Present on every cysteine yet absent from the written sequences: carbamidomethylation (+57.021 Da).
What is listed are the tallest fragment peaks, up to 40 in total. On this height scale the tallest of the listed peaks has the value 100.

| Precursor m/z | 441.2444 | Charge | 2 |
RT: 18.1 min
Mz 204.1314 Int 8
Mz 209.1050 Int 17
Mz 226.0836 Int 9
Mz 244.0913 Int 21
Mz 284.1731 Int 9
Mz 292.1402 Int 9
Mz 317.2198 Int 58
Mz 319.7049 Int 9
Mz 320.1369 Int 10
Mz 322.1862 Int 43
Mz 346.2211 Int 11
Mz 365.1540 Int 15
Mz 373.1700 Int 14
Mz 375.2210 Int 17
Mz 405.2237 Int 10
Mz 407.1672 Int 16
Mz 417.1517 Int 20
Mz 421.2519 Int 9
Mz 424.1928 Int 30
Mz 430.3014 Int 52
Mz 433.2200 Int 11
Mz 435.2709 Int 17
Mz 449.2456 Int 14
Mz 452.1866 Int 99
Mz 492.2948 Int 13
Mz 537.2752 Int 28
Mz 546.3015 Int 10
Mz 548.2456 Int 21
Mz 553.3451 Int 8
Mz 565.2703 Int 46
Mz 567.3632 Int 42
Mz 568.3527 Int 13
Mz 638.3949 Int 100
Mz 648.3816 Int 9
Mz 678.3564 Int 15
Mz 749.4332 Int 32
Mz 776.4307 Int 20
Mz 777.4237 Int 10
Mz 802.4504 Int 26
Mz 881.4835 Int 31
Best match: DQAHILGK
Est. probability: 99%
Could also be: none close
Modified residues: none; Elemental formula: C38H64N12O12; Error: -2.7 ppm; Share of listed intensity explained: 72%; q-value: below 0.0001; Species: Caulobacter vibrioides; Order not shown by the fragments: D1-Q2, G7-K8
Fragment matches:
ion	m/z
y(2)	204.1314
b(2)-H2O	226.0836
b(2)	244.0913
y(3)	317.2198
y(6) 2+	319.7049
internal AHI	322.1862
y(7)-NH3 2+	375.2210
internal HILG	421.2519
a(4)	424.1928
y(4)	430.3014
internal AHIL	435.2709
b(4)	452.1866
a(5)	537.2752
b(5)-NH3	548.2456
b(5)	565.2703
y(5)	567.3632
y(6)	638.3949
b(6)	678.3564
y(7)-NH3	749.4332
precursor	881.4835

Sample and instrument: Sample source (organism): Caulobacter vibrioides NA1000. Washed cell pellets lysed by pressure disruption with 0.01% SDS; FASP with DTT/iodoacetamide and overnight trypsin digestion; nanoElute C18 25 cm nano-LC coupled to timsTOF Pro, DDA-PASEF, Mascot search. Conditions of this sample: strain: NA1000; material: whole cells. The proteins had been digested by trypsin. Instrument of acquisition: timsTOF Pro.